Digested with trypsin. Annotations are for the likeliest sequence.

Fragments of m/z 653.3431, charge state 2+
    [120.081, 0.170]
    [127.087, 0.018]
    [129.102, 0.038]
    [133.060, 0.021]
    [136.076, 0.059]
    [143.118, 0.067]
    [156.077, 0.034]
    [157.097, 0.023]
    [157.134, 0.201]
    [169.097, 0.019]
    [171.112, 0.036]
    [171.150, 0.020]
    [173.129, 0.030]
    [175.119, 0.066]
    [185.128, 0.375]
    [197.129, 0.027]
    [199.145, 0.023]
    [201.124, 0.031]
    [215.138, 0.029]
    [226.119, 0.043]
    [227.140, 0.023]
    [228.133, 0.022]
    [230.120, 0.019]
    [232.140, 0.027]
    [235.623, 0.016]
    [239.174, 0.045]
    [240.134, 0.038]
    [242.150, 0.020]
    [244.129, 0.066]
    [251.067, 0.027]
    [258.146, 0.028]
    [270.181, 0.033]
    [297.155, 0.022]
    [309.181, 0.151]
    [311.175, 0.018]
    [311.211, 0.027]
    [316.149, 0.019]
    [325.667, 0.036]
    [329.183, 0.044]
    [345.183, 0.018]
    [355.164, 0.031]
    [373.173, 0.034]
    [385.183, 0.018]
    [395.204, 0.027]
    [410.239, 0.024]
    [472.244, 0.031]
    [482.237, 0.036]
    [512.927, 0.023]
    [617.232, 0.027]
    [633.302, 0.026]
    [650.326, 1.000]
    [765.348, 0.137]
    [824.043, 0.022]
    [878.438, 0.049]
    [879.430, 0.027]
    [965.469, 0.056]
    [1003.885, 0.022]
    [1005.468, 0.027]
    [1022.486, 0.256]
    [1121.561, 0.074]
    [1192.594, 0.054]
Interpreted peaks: [(650.326, "y6"), (185.128, "b2"), (1022.486, "y10"), (157.134, "a2"), (765.348, "y7"), (1121.561, "y11"), (143.118, "internal-AV-CO"), (175.119, "y1"), (244.129, "internal-VGS"), (136.076, "Imm-Y"), (965.469, "y9"), (1192.594, "y12"), (878.438, "y8"), (226.119, "internal-VGS-H2O"), (129.102, "internal-VG-CO"), (240.134, "internal-GSL-H2O"), (482.237, "y4"), (171.112, "internal-AV"), (325.667, "y6++"), (373.173, "internal-GSLD"), (201.124, "internal-SL"), (173.129, "internal-SL-CO"), (258.146, "internal-GSL"), (1005.468, "y10-NH3"), (395.204, "y3"), (232.140, "y2"), (633.302, "y6-NH3"), (410.239, "b5-H2O"), (157.097, "internal-VG"), (228.133, "internal-AVG"), (169.097, "internal-PA"), (316.149, "internal-SLD")]
Proposed peptides:
1. IAVGSLDPASYGR	99%
Modifications: none; Theoretical neutral mass: 1304.6725 Da; Mass error: -0.6 ppm; Bond coverage: 11 of 12; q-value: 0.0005; From protein: SusC/RagA family TonB-linked outer membrane protein (GCM10007049_13610, A0A918PT82); Measured neutral mass: 1304.672 Da; Residues whose order the peaks leave open: P8-A9